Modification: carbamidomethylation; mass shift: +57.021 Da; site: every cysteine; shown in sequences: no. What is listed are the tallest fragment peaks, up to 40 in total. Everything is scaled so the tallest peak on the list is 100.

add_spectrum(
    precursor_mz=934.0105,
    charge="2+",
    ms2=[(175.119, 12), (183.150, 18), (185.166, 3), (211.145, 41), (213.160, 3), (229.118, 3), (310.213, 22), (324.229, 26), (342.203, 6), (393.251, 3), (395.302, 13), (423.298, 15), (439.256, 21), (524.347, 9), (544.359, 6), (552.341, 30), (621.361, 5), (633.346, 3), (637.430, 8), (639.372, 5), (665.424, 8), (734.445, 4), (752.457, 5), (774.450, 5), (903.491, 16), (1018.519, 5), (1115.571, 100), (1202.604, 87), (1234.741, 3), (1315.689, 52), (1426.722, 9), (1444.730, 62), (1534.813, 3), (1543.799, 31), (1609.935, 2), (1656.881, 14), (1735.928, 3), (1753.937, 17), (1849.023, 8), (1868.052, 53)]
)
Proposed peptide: LPLVELSPDETEQLKR
Conf.: near certain
Lower-ranked matches: none found
Modified residues: none | Theoretical neutral mass: 1866.0098 Da | Error: -1.8 ppm | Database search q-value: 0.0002 | Source protein: 4-hydroxy-tetrahydrodipicolinate synthase (dapA2, A0ABY3YXS4) | Taxon: Streptomyces rimosus | Measured neutral mass: 1866.006 Da | Stretches of unproven order: T11-E12, Q13-K15
Assigned peaks: y1+ = 175.119, a2+ = 183.150, int(LV-CO) = 185.166, b2+ = 211.145, int(LV) = 213.160, int(VE) = 229.118, int(PLV) = 310.213, b3+ = 324.229, int(LVE) = 342.203, a4+ = 395.302, b4+ = 423.298, int(PLVE) = 439.256, a5+ = 524.347, y4+ = 544.359, b5+ = 552.341, a6+ = 637.430, int(PLVELS) = 639.372, b6+ = 665.424, b7-H2O+ = 734.445, b7+ = 752.457, y6+ = 774.450, y7+ = 903.491, y8+ = 1018.519, y9+ = 1115.571, y10+ = 1202.604, y11+ = 1315.689, y12-H2O+ = 1426.722, y12+ = 1444.730, y13+ = 1543.799, y14+ = 1656.881, y15-H2O+ = 1735.928, y15+ = 1753.937

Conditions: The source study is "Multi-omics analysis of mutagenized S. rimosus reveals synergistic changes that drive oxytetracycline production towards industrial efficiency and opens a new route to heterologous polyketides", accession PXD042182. The sample originates from Streptomyces rimosus subsp. rimosus. Sample conditions: material: cells. The protease used was trypsin. The instrument in this experiment was Q Exactive HF. Fragments with a clear isotope pattern were recalculated as singly charged ions.